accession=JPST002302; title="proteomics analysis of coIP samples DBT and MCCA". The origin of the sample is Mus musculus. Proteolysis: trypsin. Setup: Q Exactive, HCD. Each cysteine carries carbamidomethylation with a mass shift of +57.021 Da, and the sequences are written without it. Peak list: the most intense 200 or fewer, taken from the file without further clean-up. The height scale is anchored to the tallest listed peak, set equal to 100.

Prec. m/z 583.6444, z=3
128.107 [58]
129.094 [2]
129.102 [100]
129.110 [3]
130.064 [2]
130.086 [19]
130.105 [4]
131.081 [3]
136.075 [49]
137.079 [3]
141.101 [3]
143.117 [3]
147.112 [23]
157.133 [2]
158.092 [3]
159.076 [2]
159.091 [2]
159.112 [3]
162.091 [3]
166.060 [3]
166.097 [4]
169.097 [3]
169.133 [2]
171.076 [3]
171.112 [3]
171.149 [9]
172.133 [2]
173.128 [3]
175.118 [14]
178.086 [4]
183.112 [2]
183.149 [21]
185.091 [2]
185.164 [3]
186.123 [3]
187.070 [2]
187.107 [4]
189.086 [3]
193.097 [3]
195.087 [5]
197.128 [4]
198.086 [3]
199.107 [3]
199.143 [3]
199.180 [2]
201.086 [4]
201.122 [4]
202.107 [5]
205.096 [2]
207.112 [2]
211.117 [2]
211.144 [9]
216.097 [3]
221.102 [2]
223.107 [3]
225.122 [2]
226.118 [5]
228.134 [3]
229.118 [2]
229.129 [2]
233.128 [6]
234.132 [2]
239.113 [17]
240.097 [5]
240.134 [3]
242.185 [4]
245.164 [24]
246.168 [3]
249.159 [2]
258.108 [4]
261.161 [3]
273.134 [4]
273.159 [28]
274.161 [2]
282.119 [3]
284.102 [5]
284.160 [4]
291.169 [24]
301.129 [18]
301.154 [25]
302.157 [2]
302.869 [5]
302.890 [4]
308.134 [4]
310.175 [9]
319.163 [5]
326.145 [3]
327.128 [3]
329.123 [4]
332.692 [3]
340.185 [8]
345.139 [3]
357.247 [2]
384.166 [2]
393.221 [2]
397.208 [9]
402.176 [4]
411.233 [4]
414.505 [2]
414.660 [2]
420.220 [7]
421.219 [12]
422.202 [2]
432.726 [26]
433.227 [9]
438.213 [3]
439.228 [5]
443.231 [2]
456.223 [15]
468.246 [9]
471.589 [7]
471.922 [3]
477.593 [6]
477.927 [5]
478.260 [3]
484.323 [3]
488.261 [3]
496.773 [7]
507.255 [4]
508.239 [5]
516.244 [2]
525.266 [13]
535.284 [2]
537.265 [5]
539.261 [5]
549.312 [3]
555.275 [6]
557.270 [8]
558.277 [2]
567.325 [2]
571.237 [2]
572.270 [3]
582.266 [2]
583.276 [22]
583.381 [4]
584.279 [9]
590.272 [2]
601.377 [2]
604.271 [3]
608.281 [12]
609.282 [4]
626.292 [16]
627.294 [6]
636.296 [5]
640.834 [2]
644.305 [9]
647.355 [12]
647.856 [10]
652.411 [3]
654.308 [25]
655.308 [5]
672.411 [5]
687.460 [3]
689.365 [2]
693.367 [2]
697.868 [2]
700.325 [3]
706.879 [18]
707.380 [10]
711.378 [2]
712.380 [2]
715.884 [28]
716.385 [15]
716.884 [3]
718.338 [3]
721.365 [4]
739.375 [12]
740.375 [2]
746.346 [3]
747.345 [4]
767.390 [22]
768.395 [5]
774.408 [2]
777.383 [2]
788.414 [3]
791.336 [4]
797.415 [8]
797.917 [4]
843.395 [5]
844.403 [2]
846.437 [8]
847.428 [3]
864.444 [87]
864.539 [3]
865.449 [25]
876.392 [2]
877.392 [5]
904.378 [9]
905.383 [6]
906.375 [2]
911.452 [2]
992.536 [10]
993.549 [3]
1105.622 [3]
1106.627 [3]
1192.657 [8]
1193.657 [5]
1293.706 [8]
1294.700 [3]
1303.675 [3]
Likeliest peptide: [+42.0106]-IYHTSIKPLEQSYK (prob. 90%)
Mods: acetylation on the N-terminus | Molecular formula: C81H125N19O24 | Precursor mass error: -1.8 ppm | Share of listed intensity explained: 68% | Backbone bonds with an ion: 13 of 13 | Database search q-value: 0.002 | Organism: Mus musculus | Observed mass: 1747.911 Da
Identified fragments: 128.107 = a1, 129.102 = y1-H2O, 129.110 = a1 13C, 130.086 = y1-NH3, 136.075 = Y immonium, 137.079 = Y immonium 13C, 147.112 = y1, 171.076 = int(TS-H2O), 173.128 = int(SI-CO), 183.112 = int(SI-H2O), 183.149 = int(PL-CO), 189.086 = int(TS), 198.086 = int(QS-H2O), 199.107 = y3++, 201.122 = int(SI), 211.117 = int(HT-CO), 211.144 = int(PL), 216.097 = int(QS), 221.102 = int(HT-H2O), 239.113 = int(HT), 240.097 = int(EQ-H2O), 242.185 = int(IK), 258.108 = int(EQ), 273.134 = int(YH-CO), 291.169 = a2, 301.129 = int(YH), 301.154 = b2-H2O, 302.157 = b2-H2O 13C, 308.134 = int(HTS-H2O), 310.175 = y2, 319.163 = b2, 326.145 = int(HTS), 327.128 = int(EQS-H2O), 340.185 = int(PLE), 345.139 = int(EQS), 384.166 = int(YHT-H2O), 397.208 = y3, 402.176 = int(YHT), 432.726 = y7++, 433.227 = y7++ 13C, 438.213 = b3-H2O, 439.228 = int(HTSI), 456.223 = b3, 468.246 = int(PLEQ), 477.593 = y12+++, 477.927 = y12+++ 13C, 478.260 = y12+++ 13C2, 488.261 = y8-NH3++, 496.773 = y8++, 507.255 = y4-H2O, 508.239 = y4-NH3, 525.266 = y4, 539.261 = b4-H2O, 555.275 = int(PLEQS), 557.270 = b4, 558.277 = b4 13C, 626.292 = b5-H2O, 627.294 = b5-H2O 13C, 636.296 = y5-H2O, 644.305 = b5, 647.355 = y11++, 647.856 = y11++ 13C, 654.308 = y5, 655.308 = y5 13C, 706.879 = y12-H2O++, 707.380 = y12-H2O++ 13C, 711.378 = b12-H2O++, 715.884 = y12++, 716.385 = y12++ 13C, 716.884 = y12++ 13C2, 718.338 = int(PLEQSY), 739.375 = b6-H2O, 740.375 = b6-H2O 13C, 767.390 = y6, 768.395 = y6 13C, 788.414 = y13-H2O++, 797.415 = y13++, 797.917 = y13++ 13C, 846.437 = y7-H2O, 864.444 = y7, 865.449 = y7 13C, 992.536 = y8, 1105.622 = y9, 1106.627 = y9 13C, 1192.657 = y10, 1193.657 = y10 13C, 1293.706 = y11, 1294.700 = y11 13C